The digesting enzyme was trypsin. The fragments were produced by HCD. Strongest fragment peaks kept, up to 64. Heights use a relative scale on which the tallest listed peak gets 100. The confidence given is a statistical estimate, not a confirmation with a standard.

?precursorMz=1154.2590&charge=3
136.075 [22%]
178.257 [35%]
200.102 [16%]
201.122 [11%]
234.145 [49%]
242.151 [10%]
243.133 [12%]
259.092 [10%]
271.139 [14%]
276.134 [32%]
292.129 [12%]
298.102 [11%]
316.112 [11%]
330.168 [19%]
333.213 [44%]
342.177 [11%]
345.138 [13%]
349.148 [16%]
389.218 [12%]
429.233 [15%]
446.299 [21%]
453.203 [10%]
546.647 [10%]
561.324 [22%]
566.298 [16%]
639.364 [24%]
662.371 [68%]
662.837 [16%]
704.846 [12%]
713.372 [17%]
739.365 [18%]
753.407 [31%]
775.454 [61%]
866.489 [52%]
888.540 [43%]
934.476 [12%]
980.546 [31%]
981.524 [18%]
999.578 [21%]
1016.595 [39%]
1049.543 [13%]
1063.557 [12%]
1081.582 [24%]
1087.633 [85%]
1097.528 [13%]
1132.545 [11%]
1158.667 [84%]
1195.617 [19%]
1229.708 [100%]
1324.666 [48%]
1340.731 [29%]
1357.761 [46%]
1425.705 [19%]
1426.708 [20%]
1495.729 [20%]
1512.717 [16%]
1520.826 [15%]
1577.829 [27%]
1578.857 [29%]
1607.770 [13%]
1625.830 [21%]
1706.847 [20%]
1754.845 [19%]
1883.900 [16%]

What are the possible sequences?
FQIIHNINTNETSLEEGYQAAAQIITDIVSK
How sure: 99%

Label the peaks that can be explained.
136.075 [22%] Imm-Y
178.257 [35%] unknown
200.102 [16%] internal QA
201.122 [11%] internal SL
234.145 [49%] y2
242.151 [10%] internal QI
243.133 [12%] internal LE
259.092 [10%] internal EE
271.139 [14%] internal QAA
276.134 [32%] b2
292.129 [12%] internal YQ
298.102 [11%] internal EEG-H2O
316.112 [11%] internal EEG
330.168 [19%] internal SLE
333.213 [44%] y3
342.177 [11%] internal NIN
345.138 [13%] internal TNE
349.148 [16%] internal GYQ
389.218 [12%] b3
429.233 [15%] internal TDIV
446.299 [21%] y4
453.203 [10%] unknown
546.647 [10%] unknown
561.324 [22%] y5
566.298 [16%] unknown
639.364 [24%] b5
662.371 [68%] y6
662.837 [16%] b11(2+)
704.846 [12%] b12-NH3(2+)
713.372 [17%] b12(2+)
739.365 [18%] unknown
753.407 [31%] b6
775.454 [61%] y7
866.489 [52%] b7
888.540 [43%] y8
934.476 [12%] unknown
980.546 [31%] b8
981.524 [18%] unknown
999.578 [21%] y9-NH3
1016.595 [39%] y9
1049.543 [13%] unknown
1063.557 [12%] b9-H2O
1081.582 [24%] b9
1087.633 [85%] y10
1097.528 [13%] unknown
1132.545 [11%] unknown
1158.667 [84%] y11
1195.617 [19%] b10
1229.708 [100%] y12
1324.666 [48%] b11
1340.731 [29%] y13-NH3
1357.761 [46%] y13
1425.705 [19%] b12
1426.708 [20%] b12 M+1
1495.729 [20%] b13-NH3
1512.717 [16%] b13
1520.826 [15%] y14
1577.829 [27%] y15
1578.857 [29%] unknown
1607.770 [13%] unknown
1625.830 [21%] b14
1706.847 [20%] unknown
1754.845 [19%] b15
1883.900 [16%] b16

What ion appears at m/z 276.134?
Ion: b2. m/z: 276.134. Corresponds to the first 2 residues (FQ), charge 1+.

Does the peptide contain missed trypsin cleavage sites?
Missed sites: 0.

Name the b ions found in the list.
b2, b3, b5, b6, b7, b8, b9, b10, b11, b12, b13, b14, b15 and b16.

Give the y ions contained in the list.
y2, y3, y4, y5, y6, y7, y8, y9, y10, y11, y12, y13, y14 and y15.